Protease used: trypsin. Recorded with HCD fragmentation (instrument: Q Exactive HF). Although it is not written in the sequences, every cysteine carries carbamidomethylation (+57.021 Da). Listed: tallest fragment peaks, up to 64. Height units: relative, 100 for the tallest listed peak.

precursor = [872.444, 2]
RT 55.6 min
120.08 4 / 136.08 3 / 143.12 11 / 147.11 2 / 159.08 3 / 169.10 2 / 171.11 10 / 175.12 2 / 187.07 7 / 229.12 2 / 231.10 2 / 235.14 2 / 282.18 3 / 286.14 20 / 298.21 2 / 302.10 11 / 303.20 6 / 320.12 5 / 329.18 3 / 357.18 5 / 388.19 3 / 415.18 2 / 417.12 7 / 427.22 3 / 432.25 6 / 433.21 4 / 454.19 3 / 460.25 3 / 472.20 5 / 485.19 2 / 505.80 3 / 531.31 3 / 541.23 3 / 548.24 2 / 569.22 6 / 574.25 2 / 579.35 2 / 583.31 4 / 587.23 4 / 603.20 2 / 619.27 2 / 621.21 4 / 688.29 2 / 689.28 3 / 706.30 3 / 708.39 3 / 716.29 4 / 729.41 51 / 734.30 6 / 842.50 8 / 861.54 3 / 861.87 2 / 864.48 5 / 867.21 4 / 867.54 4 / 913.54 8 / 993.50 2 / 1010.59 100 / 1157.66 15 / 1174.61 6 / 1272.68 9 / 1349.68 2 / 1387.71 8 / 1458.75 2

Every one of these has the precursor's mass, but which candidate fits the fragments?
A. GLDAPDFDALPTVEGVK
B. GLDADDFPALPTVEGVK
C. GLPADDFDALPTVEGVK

B, namely GLDADDFPALPTVEGVK. Totals of matched b and y ions: 12 for A, 19 for B and 8 for C.

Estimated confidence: very strong
Explained peaks:
| m/z | ion |
|---|---|
| 1010.59 | y10 |
| 729.41 | y7 |
| 286.14 | b3 |
| 1157.66 | y11 |
| 143.12 | a2 |
| 302.10 | int. DAD |
| 171.11 | b2 |
| 1272.68 | y12 |
| 842.50 | y8 |
| 913.54 | y9 |
| 1387.71 | y13 |
| 417.12 | int. DADD |
| 187.07 | int. DA |
| 432.25 | y4 |
| 734.30 | b7 |
| 303.20 | y3 |
| 569.22 | b6-H2O |
| 472.20 | b5 |
| 357.18 | b4 |
| 120.08 | immonium F |
| 587.23 | b6 |
| 583.31 | int. PTVEGV |
| 716.29 | b7-H2O |
| 329.18 | a4 |
| 427.22 | int. PTVE |
| 159.08 | int. DA-CO |
| 454.19 | b5-H2O |
| 505.80 | y10²⁺ |
| 282.18 | int. PAL |
| 706.30 | a7 |
| 531.31 | y5 |
| 169.10 | int. PA |
| 147.11 | y1 |
| 1458.75 | y14 |
| 579.35 | int. PALPTV |
| 229.12 | int. LD |
| 415.18 | int. LDAD |